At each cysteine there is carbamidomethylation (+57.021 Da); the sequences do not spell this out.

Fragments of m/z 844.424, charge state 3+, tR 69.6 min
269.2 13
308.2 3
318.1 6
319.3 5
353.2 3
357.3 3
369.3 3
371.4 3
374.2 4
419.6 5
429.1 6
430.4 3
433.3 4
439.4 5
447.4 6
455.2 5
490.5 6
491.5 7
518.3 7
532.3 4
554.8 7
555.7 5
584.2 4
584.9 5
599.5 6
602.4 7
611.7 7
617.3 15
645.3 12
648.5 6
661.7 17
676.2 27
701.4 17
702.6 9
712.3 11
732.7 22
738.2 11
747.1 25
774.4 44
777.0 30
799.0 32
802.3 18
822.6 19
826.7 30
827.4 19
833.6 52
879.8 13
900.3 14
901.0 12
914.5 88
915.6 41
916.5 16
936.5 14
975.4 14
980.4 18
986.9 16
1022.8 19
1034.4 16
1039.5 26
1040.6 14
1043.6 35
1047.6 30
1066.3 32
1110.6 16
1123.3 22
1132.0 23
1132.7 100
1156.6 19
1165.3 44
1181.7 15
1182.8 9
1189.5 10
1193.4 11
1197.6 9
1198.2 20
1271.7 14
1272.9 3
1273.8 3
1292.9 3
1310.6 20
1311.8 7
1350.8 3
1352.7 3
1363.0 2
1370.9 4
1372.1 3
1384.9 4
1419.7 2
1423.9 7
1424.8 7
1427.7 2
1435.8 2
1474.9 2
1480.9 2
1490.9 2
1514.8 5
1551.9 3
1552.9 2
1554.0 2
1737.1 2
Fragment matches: b2 = 269.2 | b3-H2O = 308.2 | y3 = 319.3 | b7^2 = 419.6 | b4 = 439.4 | y4 = 447.4 | b8^2 = 455.2 | b10^2 = 554.8 | b11-H2O^2 = 602.4 | b12^2 = 676.2 | b6 = 701.4 | b6+i = 702.6 | y13^2 = 712.3 | b14^2 = 747.1 | y22^3 = 799.0 | b15^2 = 826.7 | b16^2 = 900.3 | b9 = 980.4 | b18^2 = 986.9 | y9 = 1039.5 | y9+i = 1040.6 | y10 = 1110.6 | y21-H2O^2 = 1123.3 | y21^2 = 1132.0 | y11 = 1181.7 | y11+i = 1182.8 | b22^2 = 1193.4 | y22^2 = 1197.6 | y12 = 1310.6 | y12+i = 1311.8 | b12 = 1350.8 | y13 = 1423.9 | y13+i = 1424.8 | y14 = 1551.9 | y14+i = 1552.9
Leading candidate: HMGLFDHAAKIEAACFATIKDGK, probability 99%
Modified residues: only the fixed ones; Formula: C112H175N31O32S2; Calculated mass: 2530.2461 Da; Backbone bonds with an ion: 18 of 22; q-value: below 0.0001; Precursor neutral mass: 2530.250 Da

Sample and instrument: The runs appear to be MaxQuant result tables from an Orbitrap Elite acquisition labelled 'Sol', possibly a soluble fraction, numbered 2 to 6. Protein cleavage by trypsin. MS2 resolution: low (0.5 m/z tolerance).